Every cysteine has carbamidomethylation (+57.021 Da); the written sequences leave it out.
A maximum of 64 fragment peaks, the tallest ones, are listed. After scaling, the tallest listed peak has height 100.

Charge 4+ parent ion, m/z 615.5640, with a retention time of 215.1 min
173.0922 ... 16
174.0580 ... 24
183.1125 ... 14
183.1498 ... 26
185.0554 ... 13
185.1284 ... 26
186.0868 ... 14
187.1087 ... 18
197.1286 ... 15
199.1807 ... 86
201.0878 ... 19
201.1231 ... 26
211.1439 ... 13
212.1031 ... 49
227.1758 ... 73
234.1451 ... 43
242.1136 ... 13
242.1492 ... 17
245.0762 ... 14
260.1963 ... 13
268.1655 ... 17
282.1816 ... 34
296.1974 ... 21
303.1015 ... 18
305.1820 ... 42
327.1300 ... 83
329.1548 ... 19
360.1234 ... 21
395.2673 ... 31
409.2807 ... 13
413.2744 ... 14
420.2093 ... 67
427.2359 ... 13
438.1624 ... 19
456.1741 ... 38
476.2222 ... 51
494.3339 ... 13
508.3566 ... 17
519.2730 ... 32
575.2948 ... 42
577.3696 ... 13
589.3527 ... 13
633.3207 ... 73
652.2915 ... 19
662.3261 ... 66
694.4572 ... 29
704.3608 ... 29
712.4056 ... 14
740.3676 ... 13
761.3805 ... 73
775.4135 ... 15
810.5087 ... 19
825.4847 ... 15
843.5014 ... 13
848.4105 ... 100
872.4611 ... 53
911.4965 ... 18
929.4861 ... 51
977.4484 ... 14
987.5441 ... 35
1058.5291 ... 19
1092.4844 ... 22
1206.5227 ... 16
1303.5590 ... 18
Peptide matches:
1. ILLSVVSMLAEPNDESGANVDASK | 0.99
PTMs: none; Monoisotopic mass: 2458.2261 Da; Matched intensity: 58%; Precursor neutral mass: 2458.227 Da; Order not shown by the fragments: L3-M8, L9-E11, S23-K24
Fragment annotation: internal AE-28 at 173.0922, internal LS-18 at 183.1125, internal LA at 185.1284, internal AN at 186.0868, internal SV at 187.1087, a2 at 199.1807, internal AE at 201.0878, internal LS at 201.1231, internal PN at 212.1031, b2 at 227.1758, y2 at 234.1451, internal DE at 245.0762, y3 at 305.1820, internal PND at 327.1300, b4-18 at 409.2807, internal LLSV at 413.2744, y4 at 420.2093, internal EPND at 456.1741, y5 at 519.2730, y6 at 633.3207, y13(2+) at 652.2915, b7-18 at 694.4572, y7 at 704.3608, y8 at 761.3805, b8-18 at 825.4847, b8 at 843.5014, y9 at 848.4105, y10 at 977.4484, y11 at 1092.4844, y12 at 1206.5227

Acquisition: The sample is from Homo sapiens. Recorded for this sample: material: cell line; strain: OVCAR5. The proteins had been digested by trypsin. Spectra were acquired by HCD fragmentation.